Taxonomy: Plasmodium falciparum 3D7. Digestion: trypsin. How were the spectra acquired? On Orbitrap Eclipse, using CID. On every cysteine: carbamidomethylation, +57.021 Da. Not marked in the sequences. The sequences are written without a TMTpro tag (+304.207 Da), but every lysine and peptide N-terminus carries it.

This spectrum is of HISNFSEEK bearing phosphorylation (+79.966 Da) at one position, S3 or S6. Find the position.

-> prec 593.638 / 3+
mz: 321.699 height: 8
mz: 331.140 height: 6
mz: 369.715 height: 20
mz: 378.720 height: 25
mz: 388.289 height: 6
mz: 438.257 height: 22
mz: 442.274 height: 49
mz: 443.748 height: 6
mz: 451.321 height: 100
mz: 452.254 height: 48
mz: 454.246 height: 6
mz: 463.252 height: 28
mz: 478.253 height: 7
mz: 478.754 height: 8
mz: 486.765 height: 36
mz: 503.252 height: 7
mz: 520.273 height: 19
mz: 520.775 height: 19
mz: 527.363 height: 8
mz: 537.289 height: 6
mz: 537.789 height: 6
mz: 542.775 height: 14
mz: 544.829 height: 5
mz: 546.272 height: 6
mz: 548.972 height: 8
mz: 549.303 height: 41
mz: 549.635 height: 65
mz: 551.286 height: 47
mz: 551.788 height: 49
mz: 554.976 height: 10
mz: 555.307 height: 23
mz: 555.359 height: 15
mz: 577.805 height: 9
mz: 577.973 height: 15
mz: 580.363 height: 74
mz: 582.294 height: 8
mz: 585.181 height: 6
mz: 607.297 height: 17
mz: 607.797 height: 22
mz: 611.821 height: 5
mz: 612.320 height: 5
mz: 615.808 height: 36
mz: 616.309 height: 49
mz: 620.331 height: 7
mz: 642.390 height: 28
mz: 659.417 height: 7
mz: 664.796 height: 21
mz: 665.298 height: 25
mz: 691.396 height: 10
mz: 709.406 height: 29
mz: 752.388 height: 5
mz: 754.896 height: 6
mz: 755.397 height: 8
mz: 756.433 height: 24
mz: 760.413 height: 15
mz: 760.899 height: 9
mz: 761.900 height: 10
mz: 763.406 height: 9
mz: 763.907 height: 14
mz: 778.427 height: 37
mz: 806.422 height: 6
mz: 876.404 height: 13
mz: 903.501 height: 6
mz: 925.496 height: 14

b4++ at 378.720, b5++ at 452.254 and b3 at 642.390: consistent with S6, not with S3. The modification is on S6: HISNFS[Phospho]EEK.

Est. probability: 0.99
Fragment annotation: 451.321 -> y1, 580.363 -> y2, 709.406 -> y3, 876.404 -> y4, 442.274 -> b1, 555.359 -> b2, 642.390 -> b3, 321.699 -> b3++, 756.433 -> b4, 378.720 -> b4++, 903.501 -> b5, 452.254 -> b5++, 664.796 -> b8++, 691.396 -> y3-H2O, 778.427 -> y4-H3PO4, 925.496 -> y5-H3PO4, 463.252 -> y5-H3PO4++, 520.273 -> y6-H3PO4++, 620.331 -> y8-H3PO4++, 369.715 -> b4-H2O++, 486.765 -> b6-H3PO4++, 551.286 -> b7-H3PO4++, 615.808 -> b8-H3PO4++, 527.363 -> a2, 520.775 -> y6-H3PO4++ M+1, 551.788 -> b7-H3PO4++ M+1, 616.309 -> b8-H3PO4++ M+1, 665.298 -> b8++ M+1